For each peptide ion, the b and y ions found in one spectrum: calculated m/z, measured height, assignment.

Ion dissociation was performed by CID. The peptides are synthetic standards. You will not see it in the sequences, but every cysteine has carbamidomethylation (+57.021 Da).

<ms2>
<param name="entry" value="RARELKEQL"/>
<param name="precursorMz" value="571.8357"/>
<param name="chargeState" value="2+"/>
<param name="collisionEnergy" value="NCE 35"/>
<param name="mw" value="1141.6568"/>
<mz>377.738 384.247 442.259 493.785 506.288 517.298 626.373 630.382 759.425 915.526 986.563</mz>
<RelativeIntensity>406 187 593 31 999 94 62 156 31 31 62</RelativeIntensity>
<assignment>"b6 2+" "b3" "b7 2+" "y8 2+" "b8 2+" "y4" "b5" "y5" "y6" "y7" "y8"</assignment>
</ms2>

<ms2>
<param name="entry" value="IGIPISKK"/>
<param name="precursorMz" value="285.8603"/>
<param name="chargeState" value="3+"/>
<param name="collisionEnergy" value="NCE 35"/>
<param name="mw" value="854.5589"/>
<mz>147.113 171.113 343.234 362.240 371.745 381.250 475.324 572.377</mz>
<RelativeIntensity>30 90 160 140 999 60 20 40</RelativeIntensity>
<assignment>"y1" "b2" "y6 2+" "y3" "y7 2+" "b4" "y4" "y5"</assignment>
</ms2>

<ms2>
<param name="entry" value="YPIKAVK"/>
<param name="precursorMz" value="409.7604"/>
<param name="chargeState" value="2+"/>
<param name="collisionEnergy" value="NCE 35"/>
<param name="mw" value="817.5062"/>
<mz>147.113 246.181 261.123 279.702 317.218 328.229 374.207 445.313 502.302 558.397 573.340 655.450 672.408</mz>
<RelativeIntensity>90 20 180 50 60 999 40 110 30 509 20 519 290</RelativeIntensity>
<assignment>"y1" "y2" "b2" "y5 2+" "y3" "y6 2+" "b3" "y4" "b4" "y5" "b5" "y6" "b6"</assignment>
</ms2>